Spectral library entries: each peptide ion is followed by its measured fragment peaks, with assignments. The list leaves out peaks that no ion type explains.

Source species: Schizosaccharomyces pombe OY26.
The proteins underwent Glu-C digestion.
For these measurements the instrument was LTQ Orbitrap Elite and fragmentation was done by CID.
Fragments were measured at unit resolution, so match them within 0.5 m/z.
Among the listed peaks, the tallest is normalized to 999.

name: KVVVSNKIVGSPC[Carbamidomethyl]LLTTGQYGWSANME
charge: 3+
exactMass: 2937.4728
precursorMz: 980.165
ms2:
  484.4: 142  # b9^2
  741.6: 234  # b14^2
  789.2: 134  # b15-H2O^2
  794.5: 103  # y7
  797.9: 271  # b15^2
  839.6: 136  # b16-H2O^2
  848.8: 286  # b16^2
  868.5: 155  # b8
  899.1: 142  # b17^2
  931.4: 643  # b26^3
  1073.4: 500  # b20^2
  1101.6: 217  # b21^2
  1142.5: 207  # y10
  1185.8: 100  # b22-H2O^2
  1195.0: 999  # b22^2
  1229.6: 95  # b23-H2O^2 or b23-NH3^2
  1238.2: 222  # b23^2
  1243.7: 199  # y11
  1264.9: 143  # b24-H2O^2
  1273.9: 387  # b24^2
  1322.2: 116  # b25-NH3^2 or b25-H2O^2
  1331.0: 458  # b25^2
  1344.5: 460  # y12
  1345.6: 158  # y12 isotope
  1396.5: 135  # b26^2
  1828.0: 131  # y16
  1828.9: 109  # y16 isotope
Match probability: 0.99

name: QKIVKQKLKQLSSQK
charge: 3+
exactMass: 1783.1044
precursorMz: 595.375
ms2:
  353.2: 157  # b3-NH3
  409.9: 194  # y7^2
  449.2: 160  # y4
  452.3: 270  # b4-NH3
  466.3: 306  # y8^2
  475.1: 325  # b8-H2O^2 or b12^3
  530.7: 255  # y9^2
  562.4: 275  # y5
  658.6: 755  # y11^2
  673.4: 228  # y6-NH3
  690.4: 468  # y6
  691.5: 210  # y6 isotope
  708.3: 999  # y12^2
  764.5: 823  # y13^2
  818.5: 207  # y7
  820.0: 539  # b14^2
  931.5: 182  # y8
  932.5: 139  # y8 isotope
Match probability: 0.99

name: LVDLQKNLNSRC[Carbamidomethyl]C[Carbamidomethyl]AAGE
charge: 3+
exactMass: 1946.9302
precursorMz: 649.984
ms2:
  205.0: 62  # y2
  489.3: 189  # y5-H2O
  490.3: 62  # y5-H2O isotope
  690.3: 84  # y12^2
  754.7: 83  # y13^2
  801.7: 148  # b13^2
  811.2: 148  # y14^2
  837.2: 388  # b14^2
  868.7: 999  # y15^2
  872.9: 822  # b15^2
  901.4: 359  # b16^2
Match probability: 0.99